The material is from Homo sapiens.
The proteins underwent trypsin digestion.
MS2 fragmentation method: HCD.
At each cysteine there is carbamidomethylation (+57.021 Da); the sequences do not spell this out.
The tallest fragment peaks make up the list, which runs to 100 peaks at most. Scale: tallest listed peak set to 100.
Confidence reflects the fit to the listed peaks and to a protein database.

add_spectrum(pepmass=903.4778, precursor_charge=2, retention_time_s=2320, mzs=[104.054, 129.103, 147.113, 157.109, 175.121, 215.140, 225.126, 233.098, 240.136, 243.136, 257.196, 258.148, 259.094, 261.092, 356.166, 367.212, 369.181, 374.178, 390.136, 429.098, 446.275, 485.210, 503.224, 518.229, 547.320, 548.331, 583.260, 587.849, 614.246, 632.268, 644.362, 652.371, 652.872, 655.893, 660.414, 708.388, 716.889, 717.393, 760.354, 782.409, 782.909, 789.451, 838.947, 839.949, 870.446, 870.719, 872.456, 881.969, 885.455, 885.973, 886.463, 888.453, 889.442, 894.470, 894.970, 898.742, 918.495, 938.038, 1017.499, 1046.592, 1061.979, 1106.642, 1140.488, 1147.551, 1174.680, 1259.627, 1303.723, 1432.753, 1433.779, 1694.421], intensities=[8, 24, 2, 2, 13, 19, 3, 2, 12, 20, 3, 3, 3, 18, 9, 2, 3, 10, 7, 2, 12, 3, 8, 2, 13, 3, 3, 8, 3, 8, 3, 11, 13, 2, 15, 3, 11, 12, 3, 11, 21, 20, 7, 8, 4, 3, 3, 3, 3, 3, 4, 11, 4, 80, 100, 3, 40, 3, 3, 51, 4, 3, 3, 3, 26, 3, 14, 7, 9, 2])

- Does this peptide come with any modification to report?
  Modifications to report: none.

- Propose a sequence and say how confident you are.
  ELMEEKKEEITGTLR
How sure: firm

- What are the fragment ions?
  104.054 (imm(M)), 157.109 (y1-H2O), 175.121 (y1), 215.140 (a2), 225.126 (b2-H2O), 233.098 (int(ME-CO)), 240.136 (int(EK-H2O)), 243.136 (b2), 258.148 (int(EK)), 259.094 (int(EE)), 261.092 (int(ME)), 356.166 (b3-H2O), 374.178 (b3), 390.136 (int(MEE)), 446.275 (y4), 485.210 (b4-H2O), 503.224 (b4), 518.229 (int(MEEK)), 547.320 (y5), 587.849 (y10 2+), 614.246 (b5-H2O), 632.268 (b5), 652.371 (y11 2+), 652.872 (y11 2+ 13C), 660.414 (y6), 708.388 (y12-NH3 2+), 716.889 (y12 2+), 717.393 (y12 2+ 13C), 760.354 (b6), 782.409 (y13 2+), 782.909 (y13 2+ 13C), 789.451 (y7), 838.947 (y14 2+), 870.446 (b7-H2O), 888.453 (b7), 894.470 (precursor-H2O 2+), 894.970 (precursor-NH3 2+), 918.495 (y8), 1017.499 (b8), 1046.592 (y9), 1174.680 (y10), 1259.627 (b10), 1303.723 (y11), 1432.753 (y12)

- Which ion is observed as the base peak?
  m/z 894.970 is labelled precursor-NH3 2+, which refers to the whole peptide after loss of ammonia.

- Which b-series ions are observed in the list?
  b2, b3, b4, b5, b6, b7, b8 and b10.

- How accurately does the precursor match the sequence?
  A theoretical m/z of 903.4693 puts the error at +9.4 ppm.

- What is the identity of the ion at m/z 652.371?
  The peak at m/z 652.371 is assigned to y11 2+, which represents the last 11 residues (EKKEEITGTLR), charge 2+.